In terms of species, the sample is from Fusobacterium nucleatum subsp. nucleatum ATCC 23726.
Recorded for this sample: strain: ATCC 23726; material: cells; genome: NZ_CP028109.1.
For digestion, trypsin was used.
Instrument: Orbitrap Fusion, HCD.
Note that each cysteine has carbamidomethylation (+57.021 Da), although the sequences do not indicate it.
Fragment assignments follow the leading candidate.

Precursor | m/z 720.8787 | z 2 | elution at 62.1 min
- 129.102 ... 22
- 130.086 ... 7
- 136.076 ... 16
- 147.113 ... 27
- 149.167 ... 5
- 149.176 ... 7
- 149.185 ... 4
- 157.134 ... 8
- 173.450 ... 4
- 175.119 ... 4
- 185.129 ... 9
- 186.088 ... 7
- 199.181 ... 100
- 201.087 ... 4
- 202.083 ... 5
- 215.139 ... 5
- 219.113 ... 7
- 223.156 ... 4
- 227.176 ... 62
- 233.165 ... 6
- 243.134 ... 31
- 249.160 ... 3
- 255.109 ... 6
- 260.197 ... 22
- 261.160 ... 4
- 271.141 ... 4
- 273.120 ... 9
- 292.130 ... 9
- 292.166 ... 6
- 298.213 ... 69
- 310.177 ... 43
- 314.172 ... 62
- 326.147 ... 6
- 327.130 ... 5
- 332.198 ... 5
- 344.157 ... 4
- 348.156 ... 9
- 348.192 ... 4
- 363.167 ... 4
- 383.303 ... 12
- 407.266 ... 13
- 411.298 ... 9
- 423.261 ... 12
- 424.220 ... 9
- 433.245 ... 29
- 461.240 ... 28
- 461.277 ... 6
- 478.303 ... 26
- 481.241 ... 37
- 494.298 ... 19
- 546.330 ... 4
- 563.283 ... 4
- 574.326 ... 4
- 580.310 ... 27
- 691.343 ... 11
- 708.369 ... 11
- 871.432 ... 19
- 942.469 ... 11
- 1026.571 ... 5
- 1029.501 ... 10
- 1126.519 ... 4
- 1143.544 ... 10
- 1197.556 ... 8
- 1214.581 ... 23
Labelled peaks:
y1: 147.113
y2: 310.177
y3: 424.220
y4: 481.241
y5: 580.310
y6: 708.369
y7: 871.432
y8: 942.469
y9: 1029.501
y10: 1143.544
y11: 1214.581
b2: 227.176
b3: 298.213
y1-H2O: 129.102
y1-NH3: 130.086
y2-H2O: 292.166
y5-NH3: 563.283
y6-NH3: 691.343
y10-NH3: 1126.519
y11-NH3: 1197.556
a2: 199.181
int(IA-CO): 157.134
int(IA): 185.129
int(AN): 186.088
int(NS): 202.083
int(ANS-H2O): 255.109
int(VGN): 271.141
int(ANS): 273.120
int(YQ): 292.130
int(ANSA): 344.157
int(AYQ): 363.167
imm. Y: 136.076
Leading candidate: IIANSAYQVGNYK
Posterior probability: 99%
PTMs: none
Chemical formula: C65H101N17O20
Calculated mass: 1439.7409 Da
Matched intensity: 62%
Bonds covered: 11 of 12
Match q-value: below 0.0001
From protein: Tetratricopeptide repeat protein (HMPREF0397_1026, D5RCU1)
Species: Fusobacterium nucleatum
Order taken from the database: none